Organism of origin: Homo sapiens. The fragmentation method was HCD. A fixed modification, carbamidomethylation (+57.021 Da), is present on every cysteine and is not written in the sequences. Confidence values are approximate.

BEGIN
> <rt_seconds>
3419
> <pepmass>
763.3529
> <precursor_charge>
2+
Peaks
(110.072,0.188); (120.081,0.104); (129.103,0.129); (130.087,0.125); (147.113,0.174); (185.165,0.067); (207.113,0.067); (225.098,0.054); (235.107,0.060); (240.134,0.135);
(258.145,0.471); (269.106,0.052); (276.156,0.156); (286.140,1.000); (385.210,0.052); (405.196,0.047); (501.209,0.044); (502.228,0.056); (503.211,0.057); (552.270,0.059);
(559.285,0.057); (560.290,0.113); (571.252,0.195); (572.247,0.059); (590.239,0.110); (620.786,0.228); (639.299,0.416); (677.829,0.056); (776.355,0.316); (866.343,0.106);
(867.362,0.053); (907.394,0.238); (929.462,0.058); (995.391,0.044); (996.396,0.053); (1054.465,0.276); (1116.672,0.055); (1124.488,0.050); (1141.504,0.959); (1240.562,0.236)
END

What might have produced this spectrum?
GDIVSFMHSFEEK (confidence 0.99)

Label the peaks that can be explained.
147.11: y1
276.16: y2
405.20: y3
552.27: y4
639.30: y5
776.36: y6
907.39: y7
1054.47: y8
1141.50: y9
571.25: y9^2+
1240.56: y10
620.79: y10^2+
286.14: b3
385.21: b4
129.10: y1-H2O
130.09: y1-NH3
258.15: a3
207.11: int. SF-CO
225.10: int. HS
235.11: int. SF
269.11: int. MH
501.21: int. HSFE
110.07: imm(H)
120.08: imm(F)

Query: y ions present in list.
y1, y2, y3, y4, y5, y6, y7, y8, y9 and y10.

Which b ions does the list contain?
b3 and b4.

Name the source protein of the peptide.
FAS-associated factor 2 (FAF2, Q96CS3), residues 134 to 146.